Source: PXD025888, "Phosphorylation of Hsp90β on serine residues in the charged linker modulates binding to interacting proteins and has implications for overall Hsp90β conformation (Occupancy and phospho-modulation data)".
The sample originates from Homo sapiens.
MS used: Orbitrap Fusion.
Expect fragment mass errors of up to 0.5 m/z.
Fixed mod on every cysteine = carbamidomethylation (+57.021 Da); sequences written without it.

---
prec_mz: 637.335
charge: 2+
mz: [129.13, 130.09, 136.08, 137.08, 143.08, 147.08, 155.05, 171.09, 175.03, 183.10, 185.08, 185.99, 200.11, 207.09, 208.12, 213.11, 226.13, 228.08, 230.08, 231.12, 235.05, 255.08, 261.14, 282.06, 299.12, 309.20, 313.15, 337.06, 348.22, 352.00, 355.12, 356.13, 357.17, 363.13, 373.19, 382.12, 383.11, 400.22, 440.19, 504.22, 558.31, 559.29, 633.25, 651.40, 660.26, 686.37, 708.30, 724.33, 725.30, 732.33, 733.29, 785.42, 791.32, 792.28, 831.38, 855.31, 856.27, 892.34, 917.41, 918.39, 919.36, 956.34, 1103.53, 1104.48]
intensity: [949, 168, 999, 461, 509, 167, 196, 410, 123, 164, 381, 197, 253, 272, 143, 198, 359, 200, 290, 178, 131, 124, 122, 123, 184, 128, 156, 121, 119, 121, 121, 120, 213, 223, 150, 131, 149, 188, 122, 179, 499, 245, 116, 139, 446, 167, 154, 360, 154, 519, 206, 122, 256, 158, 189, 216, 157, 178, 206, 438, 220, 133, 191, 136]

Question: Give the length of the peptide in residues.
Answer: Peptide length = 14 residues.

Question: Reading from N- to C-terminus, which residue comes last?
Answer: It is lysine (K).

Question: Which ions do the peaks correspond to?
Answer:
155.05 y1 +K(+8)
226.13 y2 +A
313.15 y3 +S
400.22 y4 +S
732.33 y8
831.38 y9 +V
918.39 y10 +S
1103.53 y12 +GQ
171.09 b2 +AV
228.08 b3 +G
356.13 b4 +Q
143.08 a2
200.11 a3
733.29 y8 iso1
919.36 y10 iso1
1104.48 y12 iso1

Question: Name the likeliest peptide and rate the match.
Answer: AVGQSVGGAFSSAK(+8)
Estimated probability: 99%